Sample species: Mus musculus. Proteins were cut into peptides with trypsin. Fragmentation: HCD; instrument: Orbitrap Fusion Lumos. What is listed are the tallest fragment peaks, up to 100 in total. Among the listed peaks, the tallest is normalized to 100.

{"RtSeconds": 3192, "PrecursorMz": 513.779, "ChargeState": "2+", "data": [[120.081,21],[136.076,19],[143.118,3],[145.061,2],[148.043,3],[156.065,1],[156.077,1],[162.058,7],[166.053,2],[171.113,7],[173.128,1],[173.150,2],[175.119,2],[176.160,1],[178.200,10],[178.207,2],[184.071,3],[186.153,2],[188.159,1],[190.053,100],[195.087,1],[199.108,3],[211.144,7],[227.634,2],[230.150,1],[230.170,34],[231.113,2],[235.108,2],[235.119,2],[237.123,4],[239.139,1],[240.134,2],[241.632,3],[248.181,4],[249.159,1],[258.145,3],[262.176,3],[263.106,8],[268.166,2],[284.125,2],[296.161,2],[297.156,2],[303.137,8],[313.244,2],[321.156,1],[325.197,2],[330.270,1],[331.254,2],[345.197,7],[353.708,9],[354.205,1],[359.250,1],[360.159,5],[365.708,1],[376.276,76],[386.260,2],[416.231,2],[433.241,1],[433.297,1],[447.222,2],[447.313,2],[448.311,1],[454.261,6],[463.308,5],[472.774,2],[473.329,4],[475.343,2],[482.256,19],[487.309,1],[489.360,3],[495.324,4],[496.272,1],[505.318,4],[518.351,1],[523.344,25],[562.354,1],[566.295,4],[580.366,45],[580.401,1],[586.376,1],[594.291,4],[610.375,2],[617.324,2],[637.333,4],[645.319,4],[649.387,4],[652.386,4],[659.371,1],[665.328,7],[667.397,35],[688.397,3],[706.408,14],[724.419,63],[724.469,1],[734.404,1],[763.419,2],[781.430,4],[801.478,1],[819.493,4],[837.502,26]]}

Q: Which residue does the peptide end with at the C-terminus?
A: That is lysine (K).

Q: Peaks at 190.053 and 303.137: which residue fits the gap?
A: Peak-to-peak difference 113.084; matches leucine or isoleucine (L/I), residue mass 113.084.

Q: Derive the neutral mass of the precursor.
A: 1025.543 Da, which is the difference m/z − 1.00728 multiplied by 2.

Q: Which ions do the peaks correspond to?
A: immonium F (120.081); LG-CO internal (143.118); GS internal (145.061); a1 (162.058); LG internal (171.113); b1 (190.053); cleaved tag (230.170); b2-CH4SO (239.139); LGS-H2O internal (240.134); LGS internal (258.145); b3-CH4SO (296.161); b2 (303.137); y4-H2O 2+ (325.197); y5-H2O 2+ (353.708); y1-NH3 (359.250); b3 (360.159); y1 (376.276); y2 (523.344); y3-H2O (562.354); y3 (580.366); y4-H2O (649.387); y4 (667.397); y5-H2O (706.408); y5 (724.419); y6-H2O (819.493); y6 (837.502)

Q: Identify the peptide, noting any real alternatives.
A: [+42.0106]-M[+15.9949]LGSGFK[+229.1629], near certain, 99%

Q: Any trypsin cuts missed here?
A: Zero.

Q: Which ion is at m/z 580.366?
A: The peak at m/z 580.366 is assigned to y3, which represents the last 3 residues (GFK), charge 1+.

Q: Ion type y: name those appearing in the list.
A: y1, y2, y3, y4, y5 and y6.